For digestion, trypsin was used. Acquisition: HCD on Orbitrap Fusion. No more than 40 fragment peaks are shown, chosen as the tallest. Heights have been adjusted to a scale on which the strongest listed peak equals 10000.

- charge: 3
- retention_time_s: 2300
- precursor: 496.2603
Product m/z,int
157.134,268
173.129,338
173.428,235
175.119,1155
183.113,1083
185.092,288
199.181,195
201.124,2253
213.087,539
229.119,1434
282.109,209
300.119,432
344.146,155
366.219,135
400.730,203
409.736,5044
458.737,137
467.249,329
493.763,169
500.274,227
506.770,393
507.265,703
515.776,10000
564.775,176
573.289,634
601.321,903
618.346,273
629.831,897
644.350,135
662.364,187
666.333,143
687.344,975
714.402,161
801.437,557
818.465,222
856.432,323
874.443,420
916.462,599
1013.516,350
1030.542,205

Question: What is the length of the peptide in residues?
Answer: 12 residues.

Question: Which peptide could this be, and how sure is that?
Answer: LDIDPDSITWRR (99%)

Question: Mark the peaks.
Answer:
- 175.12: y1
- 618.35: y4
- 366.22: y5(2+)
- 818.47: y6
- 409.74: y6(2+)
- 467.25: y7(2+)
- 1030.54: y8
- 515.78: y8(2+)
- 573.29: y9(2+)
- 629.83: y10(2+)
- 687.34: y11(2+)
- 229.12: b2
- 500.27: y3-17
- 601.32: y4-17
- 714.40: y5-17
- 801.44: y6-17
- 400.73: y6-18(2+)
- 916.46: y7-17
- 458.74: y7-17(2+)
- 1013.52: y8-17
- 506.77: y8-18(2+)
- 507.27: y8-17(2+)
- 564.78: y9-17(2+)
- 201.12: a2
- 185.09: internal-DP-28
- 213.09: internal-DP
- 282.11: internal-PDS-18
- 300.12: internal-PDS
- 344.15: internal-DID

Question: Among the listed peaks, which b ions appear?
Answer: b2.

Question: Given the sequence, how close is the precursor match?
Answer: theoretical_mz=496.2598; error=+1.0 ppm.